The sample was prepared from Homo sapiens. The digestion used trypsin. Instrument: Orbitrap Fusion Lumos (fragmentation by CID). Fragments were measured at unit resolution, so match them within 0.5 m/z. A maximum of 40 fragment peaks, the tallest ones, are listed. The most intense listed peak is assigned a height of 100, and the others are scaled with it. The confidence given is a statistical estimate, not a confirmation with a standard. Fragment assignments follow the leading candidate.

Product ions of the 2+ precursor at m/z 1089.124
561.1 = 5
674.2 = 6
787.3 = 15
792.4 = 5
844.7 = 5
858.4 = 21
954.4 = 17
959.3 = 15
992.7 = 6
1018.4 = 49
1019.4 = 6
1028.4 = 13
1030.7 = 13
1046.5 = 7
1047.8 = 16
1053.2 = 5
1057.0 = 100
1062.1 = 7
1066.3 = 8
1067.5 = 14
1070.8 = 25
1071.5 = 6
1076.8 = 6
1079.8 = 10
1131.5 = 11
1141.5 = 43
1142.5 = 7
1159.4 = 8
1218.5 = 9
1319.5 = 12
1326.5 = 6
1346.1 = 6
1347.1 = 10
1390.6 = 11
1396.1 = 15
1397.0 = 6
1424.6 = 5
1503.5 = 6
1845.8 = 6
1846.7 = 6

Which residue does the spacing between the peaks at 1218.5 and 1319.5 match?
The step is 101.0; threonine (T) has residue mass 101.0 and matches it.

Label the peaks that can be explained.
792.4 [y(5)+], 1018.4 [y(7)+], 1131.5 [y(8)+], 1218.5 [y(9)+], 1319.5 [y(10)+], 1390.6 [y(11)+], 561.1 [b(3)+], 674.2 [b(4)+], 787.3 [b(5)+], 858.4 [b(6)+], 959.3 [b(7)+], 1046.5 [b(8)+], 1159.4 [b(9)+], 1028.4 [b(8)-H2O+], 1141.5 [b(9)-H2O+], 1424.6 [b(12)-H2O+], 1079.8 [p-H2O++], 1019.4 [y(7)+ iso1], 1142.5 [b(9)-H2O+ iso1]

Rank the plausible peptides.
{"(tmt)-EMALLATSLPEGIM(ox)VK(tmt)": "99%"}

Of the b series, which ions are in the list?
b3, b4, b5, b6, b7, b8 and b9.